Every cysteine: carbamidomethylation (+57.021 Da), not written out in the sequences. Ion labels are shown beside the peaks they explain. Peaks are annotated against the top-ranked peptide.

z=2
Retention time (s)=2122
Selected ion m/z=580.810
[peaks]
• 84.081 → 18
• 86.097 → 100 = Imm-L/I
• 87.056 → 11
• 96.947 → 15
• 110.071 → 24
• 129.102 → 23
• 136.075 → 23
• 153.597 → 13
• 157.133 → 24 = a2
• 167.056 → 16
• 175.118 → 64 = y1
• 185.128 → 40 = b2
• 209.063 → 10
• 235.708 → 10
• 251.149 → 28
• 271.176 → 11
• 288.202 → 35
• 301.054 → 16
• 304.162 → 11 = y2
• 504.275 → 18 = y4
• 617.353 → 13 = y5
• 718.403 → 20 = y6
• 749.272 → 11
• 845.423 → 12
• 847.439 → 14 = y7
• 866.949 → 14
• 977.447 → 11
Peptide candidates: {"LAEETITVER": "firm"}
PTMs: none
Monoisotopic mass: 1159.6085 Da
Cleavages seen: 7 of 9
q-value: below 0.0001
Protein: Aminopyrimidine aminohydrolase (NITMOv2_1091, A0A0K2GAA8)
Protein's organism: Nitrospira moscoviensis
Order not shown by the fragments: L1-A2, T7-V8

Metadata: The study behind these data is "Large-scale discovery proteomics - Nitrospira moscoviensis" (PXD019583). This one is from Nitrospira moscoviensis. Experimental condition: run type: fraction series; strain: M-1; genome: NZ_CP011801.1; material: cells; medium: NOB mineral salts medium with nitrite; setting: membrane bioreactor, steady state; extract: soluble protein fraction, high pH reversed-phase fractionated; fraction: high pH fraction 8. Digestion was done with trypsin. Measurements were performed with Q Exactive as the instrument.